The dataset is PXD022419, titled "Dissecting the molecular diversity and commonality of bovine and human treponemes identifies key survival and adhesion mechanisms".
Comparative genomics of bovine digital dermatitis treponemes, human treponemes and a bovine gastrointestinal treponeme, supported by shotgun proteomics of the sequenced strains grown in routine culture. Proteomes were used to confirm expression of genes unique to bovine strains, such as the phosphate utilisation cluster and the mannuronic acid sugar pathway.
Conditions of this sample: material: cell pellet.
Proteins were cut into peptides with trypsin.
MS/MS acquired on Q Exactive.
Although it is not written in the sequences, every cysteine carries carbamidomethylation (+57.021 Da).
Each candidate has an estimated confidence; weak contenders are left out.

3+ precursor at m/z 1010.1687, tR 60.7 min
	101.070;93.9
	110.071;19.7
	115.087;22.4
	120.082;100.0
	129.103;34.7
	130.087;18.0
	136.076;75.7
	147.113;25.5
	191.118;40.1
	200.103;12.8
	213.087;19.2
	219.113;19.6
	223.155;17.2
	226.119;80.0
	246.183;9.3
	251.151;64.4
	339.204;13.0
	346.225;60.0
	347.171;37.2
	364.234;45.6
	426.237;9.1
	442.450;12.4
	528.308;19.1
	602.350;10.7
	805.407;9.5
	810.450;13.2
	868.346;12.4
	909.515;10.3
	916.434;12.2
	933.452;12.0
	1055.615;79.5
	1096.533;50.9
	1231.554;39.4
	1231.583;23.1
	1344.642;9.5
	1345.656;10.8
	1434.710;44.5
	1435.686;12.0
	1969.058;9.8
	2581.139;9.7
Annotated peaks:
147.113,y1
246.183,y2
805.407,y7
933.452,y8
1096.533,y9
1434.710,y12
251.151,b2
364.234,b3
1231.583,b11
1344.642,b12
129.103,y1-H2O
130.087,y1-NH3
916.434,y8-NH3
346.225,b3-H2O
223.155,a2
226.119,internal PQ
339.204,internal PQI
426.237,internal SPQI
101.070,Q immonium
110.071,H immonium
120.082,F immonium
136.076,Y immonium
1345.656,b12+i
Proposed sequence: HLIPFYSDSNGIYSPQIYQNTSEQVK [0.90]
Chemical formula: C137H202N34O44 | Precursor error: +7.5 ppm | Explained intensity: 69% | Cleavages seen: 10 of 25 | Measured neutral mass: 3027.484 Da